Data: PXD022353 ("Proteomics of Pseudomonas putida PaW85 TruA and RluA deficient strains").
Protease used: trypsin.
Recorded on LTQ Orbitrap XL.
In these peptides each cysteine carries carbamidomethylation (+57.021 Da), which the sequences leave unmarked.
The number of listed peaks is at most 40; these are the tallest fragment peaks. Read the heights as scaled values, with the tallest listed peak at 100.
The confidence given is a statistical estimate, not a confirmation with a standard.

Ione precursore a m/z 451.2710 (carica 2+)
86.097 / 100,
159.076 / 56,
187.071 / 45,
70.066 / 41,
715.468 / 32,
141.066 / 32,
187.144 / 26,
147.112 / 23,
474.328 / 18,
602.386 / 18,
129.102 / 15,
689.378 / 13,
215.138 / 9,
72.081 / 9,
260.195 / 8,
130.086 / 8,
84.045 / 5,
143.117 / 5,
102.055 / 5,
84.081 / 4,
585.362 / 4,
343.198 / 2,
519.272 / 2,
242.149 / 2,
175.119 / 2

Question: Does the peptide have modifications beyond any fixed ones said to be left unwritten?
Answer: Modifications to report: none.

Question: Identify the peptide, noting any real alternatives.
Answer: {"GELQTLIK": "high"}

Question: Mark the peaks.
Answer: Imm-E-H2O at 84.045; Imm-K-NH3 at 84.081; Imm-L/I at 86.097; Imm-E at 102.055; y1-H2O at 129.102; y1-NH3 at 130.086; y1 at 147.112; a2 at 159.076; b2 at 187.071; TL-CO internal at 187.144; TL internal at 215.138; LQ internal at 242.149; y2 at 260.195; LQT internal at 343.198; y4 at 474.328; y5-NH3 at 585.362; y5 at 602.386; y6 at 715.468

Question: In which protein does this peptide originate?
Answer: Glutaredoxin (grxD, Q88NX2), residues 93 to 100.

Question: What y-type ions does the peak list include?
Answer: y1, y2, y4, y5 and y6.